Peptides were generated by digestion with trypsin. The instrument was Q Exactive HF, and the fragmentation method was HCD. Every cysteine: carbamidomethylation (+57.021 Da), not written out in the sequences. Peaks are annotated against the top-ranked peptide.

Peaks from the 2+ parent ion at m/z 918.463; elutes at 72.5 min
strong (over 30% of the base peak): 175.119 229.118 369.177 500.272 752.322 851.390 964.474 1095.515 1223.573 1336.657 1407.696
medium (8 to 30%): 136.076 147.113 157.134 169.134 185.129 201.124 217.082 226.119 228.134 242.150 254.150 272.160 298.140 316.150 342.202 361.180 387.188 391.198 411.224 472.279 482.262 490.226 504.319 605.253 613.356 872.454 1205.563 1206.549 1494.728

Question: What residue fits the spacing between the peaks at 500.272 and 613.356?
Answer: Observed difference: 113.084. Matching residue: leucine or isoleucine (L/I). Residue mass: 113.084.

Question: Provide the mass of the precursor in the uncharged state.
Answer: It comes to 1834.911 Da, via (m/z − 1.00728) × 2.

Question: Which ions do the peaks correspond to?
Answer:
internal-AL-CO: 157.134
y1: 175.119
internal-AL: 185.129
a2: 201.124
b2: 229.118
internal-LQ: 242.150
internal-LSA-H2O: 254.150
internal-LSA: 272.160
internal-DLS-H2O: 298.140
internal-DLS: 316.150
b3: 342.202
y3: 361.180
internal-DLSA: 387.188
b4-H2O: 411.224
a5: 472.279
b5-H2O: 482.262
y4: 490.226
b5: 500.272
y5: 605.253
b6: 613.356
y6: 752.322
y7: 851.390
b8: 872.454
y8: 964.474
y9: 1095.515
y10-H2O: 1205.563
y10-NH3: 1206.549
y10: 1223.573
y11: 1336.657
y12: 1407.696
y13: 1494.728

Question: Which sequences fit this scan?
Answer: IDLSALQMLVFDEADR - confident